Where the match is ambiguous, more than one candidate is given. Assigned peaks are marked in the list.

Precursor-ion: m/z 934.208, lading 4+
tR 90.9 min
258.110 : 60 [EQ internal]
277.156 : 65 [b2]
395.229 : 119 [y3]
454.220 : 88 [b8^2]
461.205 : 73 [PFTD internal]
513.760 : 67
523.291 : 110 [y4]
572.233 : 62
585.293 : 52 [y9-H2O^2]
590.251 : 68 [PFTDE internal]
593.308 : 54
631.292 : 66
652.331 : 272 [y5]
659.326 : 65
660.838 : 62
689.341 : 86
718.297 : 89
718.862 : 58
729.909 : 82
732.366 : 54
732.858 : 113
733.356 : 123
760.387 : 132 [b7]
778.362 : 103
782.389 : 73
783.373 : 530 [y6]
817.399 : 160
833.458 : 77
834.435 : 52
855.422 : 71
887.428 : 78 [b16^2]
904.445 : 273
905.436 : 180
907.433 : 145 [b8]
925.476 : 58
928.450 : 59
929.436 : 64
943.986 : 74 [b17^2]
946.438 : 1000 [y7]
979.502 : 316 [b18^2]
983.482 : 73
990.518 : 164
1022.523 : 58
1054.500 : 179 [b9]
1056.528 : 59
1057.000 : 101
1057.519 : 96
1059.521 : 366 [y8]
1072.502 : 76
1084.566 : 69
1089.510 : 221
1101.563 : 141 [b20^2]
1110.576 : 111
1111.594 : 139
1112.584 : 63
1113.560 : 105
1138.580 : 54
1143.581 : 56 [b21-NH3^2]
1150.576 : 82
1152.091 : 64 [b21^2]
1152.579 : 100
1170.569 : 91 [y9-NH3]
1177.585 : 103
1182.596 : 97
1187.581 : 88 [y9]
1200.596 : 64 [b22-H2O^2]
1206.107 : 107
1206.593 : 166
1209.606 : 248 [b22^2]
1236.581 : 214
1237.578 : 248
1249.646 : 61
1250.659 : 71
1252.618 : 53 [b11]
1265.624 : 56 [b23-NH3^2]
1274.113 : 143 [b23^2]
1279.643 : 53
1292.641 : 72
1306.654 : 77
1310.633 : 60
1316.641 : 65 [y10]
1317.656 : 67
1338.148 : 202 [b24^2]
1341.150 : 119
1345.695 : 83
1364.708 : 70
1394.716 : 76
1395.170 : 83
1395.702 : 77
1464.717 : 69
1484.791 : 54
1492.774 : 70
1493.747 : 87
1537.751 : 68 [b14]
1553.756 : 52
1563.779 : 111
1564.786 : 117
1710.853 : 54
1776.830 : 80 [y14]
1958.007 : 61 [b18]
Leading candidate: YLKPSGNM[Oxidation]FPTIGDVHLAPFTDEQLYMEQFTK
Confidence in the match: almost certain
PTMs: oxidation on M8 | Elemental formula: C171H253N39O51S2 | Theoretical neutral mass: 3732.7844 Da | Bonds covered: 19 of 31 | Species: Homo sapiens | Precursor neutral mass: 3732.803 Da | Order taken from the database: Y1-L2, K3-N7, P10-T11, I12-D14, V15-H16, P19-F20, F30-K32
Likely interfering peptide: SGPFGQIFRPDNFVFGQSGAGNNWAK (3+), giving y6 689.341, y8 817.399, b9 990.518, y11 1089.510, y12 1236.581

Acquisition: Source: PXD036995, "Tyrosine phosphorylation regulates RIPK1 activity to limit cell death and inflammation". organism=Homo sapiens. Sample details: strain: HEK293T; material: cells; genotype: overexpression of Flag-tagged human RIPK1; treatment: anti-Flag pull-down of Flag-RIPK1; extract: anti-Flag immunoprecipitate, in-gel tryptic digest. The peptides result from digestion with trypsin. These are HCD spectra acquired on Orbitrap Fusion.